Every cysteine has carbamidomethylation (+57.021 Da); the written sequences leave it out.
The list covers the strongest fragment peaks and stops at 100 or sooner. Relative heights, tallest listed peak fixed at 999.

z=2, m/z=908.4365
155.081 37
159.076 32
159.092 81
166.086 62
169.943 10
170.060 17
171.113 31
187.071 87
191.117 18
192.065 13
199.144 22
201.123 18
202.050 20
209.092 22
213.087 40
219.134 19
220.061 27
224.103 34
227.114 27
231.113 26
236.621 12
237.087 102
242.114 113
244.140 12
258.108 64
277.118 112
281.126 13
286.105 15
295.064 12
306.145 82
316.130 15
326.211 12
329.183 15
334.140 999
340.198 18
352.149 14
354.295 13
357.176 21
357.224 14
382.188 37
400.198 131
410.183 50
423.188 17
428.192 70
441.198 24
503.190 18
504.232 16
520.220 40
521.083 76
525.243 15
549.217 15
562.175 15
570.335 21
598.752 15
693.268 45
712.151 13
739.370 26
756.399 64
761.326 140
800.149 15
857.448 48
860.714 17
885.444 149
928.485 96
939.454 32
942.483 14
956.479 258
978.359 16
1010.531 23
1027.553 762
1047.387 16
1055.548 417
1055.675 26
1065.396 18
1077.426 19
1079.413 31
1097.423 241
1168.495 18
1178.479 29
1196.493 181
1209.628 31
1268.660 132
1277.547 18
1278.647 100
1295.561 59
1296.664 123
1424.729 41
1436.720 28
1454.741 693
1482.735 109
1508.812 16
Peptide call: SRIVNGEEAVPGSWPW[Dioxidation] - 90%
Theoretical neutral mass: 1814.8588 Da | Intensity explained: 68% | Backbone bonds with an ion: 11 of 15 | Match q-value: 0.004 | Precursor neutral mass: 1814.858 Da | Order not fixed by the main ion series: S1-R2, V4-N5, G6-E7, P11-G12
Interpreted peaks:
  159.092 imm W
  224.103 int(PGS-H2O)
  227.114 b2-NH3
  237.087 y1
  242.114 int(PGS)
  244.140 b2
  316.130 y2-H2O
  334.140 y2
  340.198 b3-NH3
  357.224 b3
  428.192 int(PGSW)
  520.220 y3
  525.243 int(PGSWP)
  570.335 b5
  739.370 b7-NH3
  756.399 b7
  761.326 y6
  857.448 a8
  885.444 b8
  928.485 a9
  939.454 b9-NH3
  956.479 b9
  1027.553 a10
  1055.548 b10
  1209.628 b12
  1268.660 a13
  1278.647 b13-H2O
  1296.664 b13
  1454.741 a14
  1482.735 b14

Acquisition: Species sampled: Caenorhabditis elegans. Experimental condition: strain: syp-4::ha(ie29); gfp::cosa-1(meIs8); genotype: HA-tagged SYP-4, GFP-tagged COSA-1; material: meiotic nuclei from germline; time: young adult (48 hours after L1); medium: peptone-enriched nematode growth medium with E. coli OP50; treatment: bait: anti-HA antibody (SYP-4::HA); extract: anti-HA immunoprecipitation, in-gel digestion. Digestion of the proteins employed chymotrypsin.